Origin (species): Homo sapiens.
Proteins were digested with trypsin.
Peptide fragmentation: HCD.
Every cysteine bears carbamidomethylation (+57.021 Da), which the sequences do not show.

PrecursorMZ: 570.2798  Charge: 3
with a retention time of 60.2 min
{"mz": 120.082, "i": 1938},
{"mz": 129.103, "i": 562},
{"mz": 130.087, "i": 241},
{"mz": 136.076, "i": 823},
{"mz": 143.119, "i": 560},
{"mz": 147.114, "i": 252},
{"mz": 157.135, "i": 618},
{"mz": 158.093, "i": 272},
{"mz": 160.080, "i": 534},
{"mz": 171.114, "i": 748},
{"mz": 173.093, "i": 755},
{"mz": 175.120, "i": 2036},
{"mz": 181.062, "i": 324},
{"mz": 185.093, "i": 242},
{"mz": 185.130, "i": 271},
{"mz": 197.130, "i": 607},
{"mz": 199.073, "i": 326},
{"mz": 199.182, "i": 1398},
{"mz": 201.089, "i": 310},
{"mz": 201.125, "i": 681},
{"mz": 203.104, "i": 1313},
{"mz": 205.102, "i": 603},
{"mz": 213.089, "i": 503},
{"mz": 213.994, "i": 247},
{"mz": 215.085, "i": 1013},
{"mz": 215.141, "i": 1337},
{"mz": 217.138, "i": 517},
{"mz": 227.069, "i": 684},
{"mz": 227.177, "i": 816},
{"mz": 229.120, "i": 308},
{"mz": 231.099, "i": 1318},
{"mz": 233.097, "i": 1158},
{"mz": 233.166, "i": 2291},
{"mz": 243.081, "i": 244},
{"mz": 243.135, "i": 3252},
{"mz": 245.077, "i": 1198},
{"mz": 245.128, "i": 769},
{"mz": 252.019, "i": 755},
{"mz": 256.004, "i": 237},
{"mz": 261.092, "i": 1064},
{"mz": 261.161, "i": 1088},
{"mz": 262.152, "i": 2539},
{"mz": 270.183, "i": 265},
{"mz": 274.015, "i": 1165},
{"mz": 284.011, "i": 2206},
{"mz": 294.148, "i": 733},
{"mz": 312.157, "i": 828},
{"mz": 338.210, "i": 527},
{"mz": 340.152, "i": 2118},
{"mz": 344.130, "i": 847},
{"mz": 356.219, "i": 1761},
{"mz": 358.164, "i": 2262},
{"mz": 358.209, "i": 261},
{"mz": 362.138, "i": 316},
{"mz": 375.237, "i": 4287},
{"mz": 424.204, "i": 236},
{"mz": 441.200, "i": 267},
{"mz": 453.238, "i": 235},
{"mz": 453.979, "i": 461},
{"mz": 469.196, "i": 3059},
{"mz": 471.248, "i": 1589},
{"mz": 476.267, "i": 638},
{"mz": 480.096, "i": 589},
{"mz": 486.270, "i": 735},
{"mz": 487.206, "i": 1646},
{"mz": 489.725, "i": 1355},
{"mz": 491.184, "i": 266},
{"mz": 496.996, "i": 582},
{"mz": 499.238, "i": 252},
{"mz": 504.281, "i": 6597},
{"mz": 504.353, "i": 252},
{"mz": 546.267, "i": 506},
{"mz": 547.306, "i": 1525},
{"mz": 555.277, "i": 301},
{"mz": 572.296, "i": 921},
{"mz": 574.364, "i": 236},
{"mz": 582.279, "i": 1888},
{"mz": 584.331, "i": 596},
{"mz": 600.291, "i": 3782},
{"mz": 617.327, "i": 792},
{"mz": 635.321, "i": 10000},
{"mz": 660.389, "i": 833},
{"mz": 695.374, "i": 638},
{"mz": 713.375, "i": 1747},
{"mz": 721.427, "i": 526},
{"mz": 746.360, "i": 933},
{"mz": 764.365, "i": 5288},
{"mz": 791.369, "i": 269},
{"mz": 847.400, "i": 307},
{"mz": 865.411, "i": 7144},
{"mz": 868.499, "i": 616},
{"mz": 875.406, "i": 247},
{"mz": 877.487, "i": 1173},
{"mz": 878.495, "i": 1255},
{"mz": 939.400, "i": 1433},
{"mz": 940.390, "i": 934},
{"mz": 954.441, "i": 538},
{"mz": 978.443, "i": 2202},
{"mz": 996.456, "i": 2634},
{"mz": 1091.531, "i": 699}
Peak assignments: 158.093 y1-17; 175.120 y1; 199.182 LI-28 internal; 201.125 IS internal; 203.104 TE-28 internal; 205.102 MT-28 internal; 213.089 TE-18 internal; 215.085 MT-18 internal; 215.141 LE-28 internal; 227.069 b2-18; 227.177 LI internal; 229.120 DL internal; 231.099 TE internal; 233.097 MT internal; 243.081 EM-18 internal; 243.135 LE internal; 245.077 b2; 245.128 y2-17; 261.092 EM internal; 262.152 y2; 338.210 LEL-18 internal; 340.152 b3-18; 344.130 MTE-18 internal; 356.219 LEL internal; 358.164 b3; 358.209 y3-17; 362.138 MTE internal; 375.237 y3; 424.204 y7-18^2; 469.196 b4-18; 471.248 DLEL internal; 486.270 y4-18; 487.206 b4; 489.725 y8-18^2; 491.184 TEME internal; 504.281 y4; 546.267 y9-18^2; 555.277 y9^2; 572.296 a5; 582.279 b5-18; 600.291 b5; 635.321 y5; 713.375 b6; 746.360 y6-18; 764.365 y6; 847.400 y7-18; 865.411 y7; 978.443 y8-18; 996.456 y8; 1091.531 y9-18
Candidate peptides:
#1 EDLELIMTEMEISR	99%
Molecular formula: C71H121N17O27S2 | Precursor mass error: +6.8 ppm | Explained intensity: 72% | Bonds covered: 12 of 13 | Stretches of unproven order: E1-D2